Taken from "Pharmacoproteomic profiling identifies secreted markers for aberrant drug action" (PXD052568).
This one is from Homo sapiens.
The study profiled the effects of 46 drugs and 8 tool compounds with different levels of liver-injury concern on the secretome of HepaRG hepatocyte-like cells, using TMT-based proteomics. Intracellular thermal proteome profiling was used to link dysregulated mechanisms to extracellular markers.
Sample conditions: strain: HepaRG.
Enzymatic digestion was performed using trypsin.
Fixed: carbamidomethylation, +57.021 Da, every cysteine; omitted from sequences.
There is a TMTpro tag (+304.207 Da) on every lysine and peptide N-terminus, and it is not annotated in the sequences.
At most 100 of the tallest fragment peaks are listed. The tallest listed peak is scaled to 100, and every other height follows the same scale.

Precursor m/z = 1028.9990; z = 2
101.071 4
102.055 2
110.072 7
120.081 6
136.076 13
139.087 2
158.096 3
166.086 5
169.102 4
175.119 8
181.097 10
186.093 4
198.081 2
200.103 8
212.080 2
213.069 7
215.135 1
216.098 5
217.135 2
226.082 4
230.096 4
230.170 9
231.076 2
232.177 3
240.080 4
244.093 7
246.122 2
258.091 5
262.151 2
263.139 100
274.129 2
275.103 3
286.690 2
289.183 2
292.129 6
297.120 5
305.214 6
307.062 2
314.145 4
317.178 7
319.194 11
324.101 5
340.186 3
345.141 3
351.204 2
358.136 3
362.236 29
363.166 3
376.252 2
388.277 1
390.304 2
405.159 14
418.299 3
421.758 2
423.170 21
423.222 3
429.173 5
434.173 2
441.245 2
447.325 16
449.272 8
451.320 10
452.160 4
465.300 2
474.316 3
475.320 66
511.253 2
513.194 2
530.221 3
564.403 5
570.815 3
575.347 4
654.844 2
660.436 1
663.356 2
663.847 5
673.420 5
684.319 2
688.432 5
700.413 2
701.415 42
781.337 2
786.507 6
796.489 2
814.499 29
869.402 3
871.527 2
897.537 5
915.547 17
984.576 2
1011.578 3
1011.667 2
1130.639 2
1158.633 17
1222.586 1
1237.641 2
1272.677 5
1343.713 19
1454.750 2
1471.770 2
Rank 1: GLPELTNENAQYCPF
Assignment confidence: very high, 99%
Close rivals: none
Elemental formula: C85[13C]7H138N20[15N]2O29S
Monoisotopic mass: 2055.9896 Da
Matched intensity: 72%
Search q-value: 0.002
Protein match: Glycogen debranching enzyme (AGL, P35573)
Position in protein: 1499-1513
Protein's organism: Homo sapiens
Peptide ends: one end was not made by the enzyme
Ions assigned: immonium Q (101.071), immonium E (102.055), immonium F (120.081), immonium Y (136.076), y1 (166.086), int(AQ) (200.103), int(TN) (216.098), int(NE-H2O) (226.082), int(CP-CO) (230.096), int(NE) (244.093), int(CP) (258.091), y2 (263.139), int(QY) (292.129), tag ion (305.214), int(NAQ) (314.145), int(YC) (324.101), int(LPE) (340.186), int(TNE) (345.141), int(NEN) (358.136), b1 (362.236), int(AQY) (363.166), y3-H2O (405.159), y3 (423.170), int(NENA) (429.173), a2 (447.325), int(QYC) (452.160), b2 (475.320), a4 (673.420), int(PELTNE) (684.319), b4 (701.415), a5 (786.507), b5-H2O (796.489), b5 (814.499), b6-H2O (897.537), b6 (915.547), b7-H2O (1011.578), a8 (1130.639), b8 (1158.633), b9 (1272.677), b10 (1343.713), b11-NH3 (1454.750), b11 (1471.770)